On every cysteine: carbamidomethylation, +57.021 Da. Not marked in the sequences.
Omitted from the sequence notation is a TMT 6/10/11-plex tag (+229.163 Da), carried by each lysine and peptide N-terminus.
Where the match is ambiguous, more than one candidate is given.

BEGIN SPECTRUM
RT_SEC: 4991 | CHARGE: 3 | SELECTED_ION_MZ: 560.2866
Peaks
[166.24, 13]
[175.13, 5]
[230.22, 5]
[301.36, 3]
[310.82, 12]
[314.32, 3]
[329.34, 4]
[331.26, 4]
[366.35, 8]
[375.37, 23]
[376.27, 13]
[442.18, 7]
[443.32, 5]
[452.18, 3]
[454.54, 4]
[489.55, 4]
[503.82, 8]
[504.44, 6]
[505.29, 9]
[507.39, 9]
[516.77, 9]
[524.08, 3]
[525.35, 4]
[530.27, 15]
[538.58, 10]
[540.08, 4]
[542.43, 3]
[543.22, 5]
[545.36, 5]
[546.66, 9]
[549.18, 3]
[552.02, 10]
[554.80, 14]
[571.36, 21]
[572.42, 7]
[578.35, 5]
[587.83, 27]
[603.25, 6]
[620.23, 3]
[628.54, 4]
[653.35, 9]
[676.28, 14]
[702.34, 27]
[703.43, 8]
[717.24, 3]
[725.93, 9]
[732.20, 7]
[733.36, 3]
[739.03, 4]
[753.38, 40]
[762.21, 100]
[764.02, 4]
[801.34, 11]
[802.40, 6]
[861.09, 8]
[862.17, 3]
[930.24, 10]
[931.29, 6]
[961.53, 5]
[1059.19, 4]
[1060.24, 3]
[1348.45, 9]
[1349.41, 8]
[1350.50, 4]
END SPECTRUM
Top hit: VLEMVEECERR (very high, 99%)
PTMs: only the fixed ones
Molecular formula: C66[13C]4H120N19[15N]O23S2
Matched intensity: 38%
Cleavages seen: 8 of 10
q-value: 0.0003
Order taken from the database: L2-E3, C8-E9
Annotation: y1 at 175.13, y2 at 331.26, y2++ at 166.24, y4 at 620.23, y4++ at 310.82, y5++ at 375.37, y8++ at 554.80, y10++ at 676.28, b3 at 571.36, b4 at 702.34, b5 at 801.34, b6 at 930.24, b7++ at 530.27, b9 at 1348.45, y4-NH3 at 603.25, y5-NH3 at 732.20, a3 at 543.22, b3 13C at 572.42, b4 13C at 703.43, y5-NH3 13C at 733.36, b5 13C at 802.40, b6 13C at 931.29, b9 13C at 1349.41

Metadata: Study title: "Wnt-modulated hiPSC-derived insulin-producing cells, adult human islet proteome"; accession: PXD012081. Sampled organism(s): Homo sapiens. Conditions of this sample: run type: fraction series; material: hiPSC-derived pancreatic endocrine cells and adult pancreatic islets (mixed in TMT pool); extract: basic pH reversed-phase peptide fraction. For digestion, trypsin was used. Fragmentation by CID; spectra measured on Orbitrap Fusion. Expect fragment mass errors of up to 0.5 m/z.